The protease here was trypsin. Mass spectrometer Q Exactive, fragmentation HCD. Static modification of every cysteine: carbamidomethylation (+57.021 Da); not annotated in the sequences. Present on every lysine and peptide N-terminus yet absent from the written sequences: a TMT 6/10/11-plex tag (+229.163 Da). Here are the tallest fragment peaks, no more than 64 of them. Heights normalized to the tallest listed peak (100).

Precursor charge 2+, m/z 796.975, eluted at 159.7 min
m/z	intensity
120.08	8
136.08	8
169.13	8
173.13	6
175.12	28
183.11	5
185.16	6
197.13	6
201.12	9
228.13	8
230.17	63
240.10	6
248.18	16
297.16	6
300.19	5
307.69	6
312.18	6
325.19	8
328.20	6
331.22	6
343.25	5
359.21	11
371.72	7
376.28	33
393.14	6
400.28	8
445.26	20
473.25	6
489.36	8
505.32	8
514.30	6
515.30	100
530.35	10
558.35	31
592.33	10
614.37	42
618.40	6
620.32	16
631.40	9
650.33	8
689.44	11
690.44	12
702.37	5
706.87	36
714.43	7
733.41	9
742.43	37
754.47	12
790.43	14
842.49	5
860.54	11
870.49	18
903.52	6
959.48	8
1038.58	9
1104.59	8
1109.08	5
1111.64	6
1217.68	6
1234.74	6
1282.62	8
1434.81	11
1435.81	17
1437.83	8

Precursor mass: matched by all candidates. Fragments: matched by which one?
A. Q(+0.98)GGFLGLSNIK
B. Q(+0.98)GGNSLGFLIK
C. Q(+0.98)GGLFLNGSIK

A, which is Q(+0.98)GGFLGLSNIK.

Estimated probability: 99%
Marked peaks: 120.08 [imm(F)]; 230.17 [tag ion]; 331.22 [a1+]; 359.21 [b1+]; 376.28 [y1+]; 445.26 [a3+]; 473.25 [b3+]; 489.36 [y2+]; 592.33 [a4+]; 620.32 [b4+]; 690.44 [y4+]; 733.41 [b5+]; 790.43 [b6+]; 860.54 [y6+]; 903.52 [b7+]; 1104.59 [b9+]; 1217.68 [b10+]; 1234.74 [y10+]